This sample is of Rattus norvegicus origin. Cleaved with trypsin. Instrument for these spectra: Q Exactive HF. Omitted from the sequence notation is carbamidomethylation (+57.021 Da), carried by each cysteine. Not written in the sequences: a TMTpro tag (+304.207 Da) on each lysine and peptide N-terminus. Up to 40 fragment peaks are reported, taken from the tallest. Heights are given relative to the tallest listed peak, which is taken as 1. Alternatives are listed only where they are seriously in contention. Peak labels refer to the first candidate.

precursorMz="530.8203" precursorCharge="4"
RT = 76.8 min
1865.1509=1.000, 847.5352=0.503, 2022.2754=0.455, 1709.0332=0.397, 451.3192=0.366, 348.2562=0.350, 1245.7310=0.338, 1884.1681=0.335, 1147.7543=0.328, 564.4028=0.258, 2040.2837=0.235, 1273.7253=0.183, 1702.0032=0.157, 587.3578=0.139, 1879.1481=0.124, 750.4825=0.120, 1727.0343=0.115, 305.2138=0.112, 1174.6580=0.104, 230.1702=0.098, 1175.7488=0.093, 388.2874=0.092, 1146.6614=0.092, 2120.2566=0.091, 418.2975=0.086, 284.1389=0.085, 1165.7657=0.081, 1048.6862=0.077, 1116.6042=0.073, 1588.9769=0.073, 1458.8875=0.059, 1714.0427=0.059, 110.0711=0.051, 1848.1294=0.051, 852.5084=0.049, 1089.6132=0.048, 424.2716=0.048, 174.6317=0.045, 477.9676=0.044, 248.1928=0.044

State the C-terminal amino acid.
Lysine, i.e. K.

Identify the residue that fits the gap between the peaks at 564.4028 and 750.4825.
The observed gap, 186.0797, agrees with the residue mass of tryptophan (W), 186.0793.

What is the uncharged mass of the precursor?
Using (m/z − 1.00728) × 4, the mass is 2119.252 Da.

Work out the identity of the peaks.
305.2138 (intact tag), 424.2716 (y4^2), 451.3192 (y1), 564.4028 (y2), 587.3578 (b3-98), 750.4825 (y3), 847.5352 (y4), 1146.6614 (a5), 1174.6580 (b5), 1175.7488 (b6-98), 1245.7310 (a6), 1273.7253 (b6), 1458.8875 (b8-98), 2120.2566 (p)

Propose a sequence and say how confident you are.
RGS[Phospho]GKVPWLK, probability 99%